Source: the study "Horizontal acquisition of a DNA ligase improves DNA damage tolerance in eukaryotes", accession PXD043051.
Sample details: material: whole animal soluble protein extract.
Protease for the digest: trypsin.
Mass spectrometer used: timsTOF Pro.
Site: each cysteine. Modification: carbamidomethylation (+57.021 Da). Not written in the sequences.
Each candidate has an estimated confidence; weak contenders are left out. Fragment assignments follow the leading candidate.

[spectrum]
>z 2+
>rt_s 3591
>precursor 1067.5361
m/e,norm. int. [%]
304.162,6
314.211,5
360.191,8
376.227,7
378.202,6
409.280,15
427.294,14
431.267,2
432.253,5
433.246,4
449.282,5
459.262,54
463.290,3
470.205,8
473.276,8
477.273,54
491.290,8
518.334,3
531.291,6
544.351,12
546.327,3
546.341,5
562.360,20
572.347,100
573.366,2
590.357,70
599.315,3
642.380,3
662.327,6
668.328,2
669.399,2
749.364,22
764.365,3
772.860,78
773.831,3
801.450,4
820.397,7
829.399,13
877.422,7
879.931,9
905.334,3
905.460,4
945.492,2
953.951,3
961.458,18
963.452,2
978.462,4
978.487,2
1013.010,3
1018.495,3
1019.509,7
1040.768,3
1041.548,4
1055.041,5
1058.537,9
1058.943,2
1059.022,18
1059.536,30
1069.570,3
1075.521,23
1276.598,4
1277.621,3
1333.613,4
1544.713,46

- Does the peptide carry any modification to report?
  No, none to report.

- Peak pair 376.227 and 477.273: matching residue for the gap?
  Here the gap is 101.046, a match for threonine (T) with its residue mass of 101.048.

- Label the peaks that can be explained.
  y2 304.16 | y4 531.29 | y5 662.33 | y6 749.36 | y7 820.40 | y8 877.42 | y9 978.46 | y10 1075.52 | y12 1276.60 | y13 1333.61 | y15 1544.71 | y15^2 772.86 | y16^2 829.40 | y17^2 879.93 | y18^2 961.46 | b3 376.23 | b4 477.27 | b5 590.36 | b7 801.45 | b9 945.49 | b10 1059.54 | b4-H2O 459.26 | b5-H2O 572.35 | b6-H2O 669.40 | b10-H2O 1041.55 | a5 562.36 | p-H2O^2 1058.54 | p-NH3^2 1059.02 | int LYT-H2O 360.19 | int LYT 378.20 | int LYTI 491.29

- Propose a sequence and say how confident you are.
  VLYTIPNGSNPTGASMNLER [0.99]

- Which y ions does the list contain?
  y2, y4, y5, y6, y7, y8, y9, y10, y12, y13, y15, y16, y17 and y18.

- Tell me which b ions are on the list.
  b3, b4, b5, b7, b9 and b10.

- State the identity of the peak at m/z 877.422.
  Peak m/z 877.422 -> y8: the last 8 residues (GASMNLER), charge 1+.

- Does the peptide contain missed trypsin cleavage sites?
  None were missed.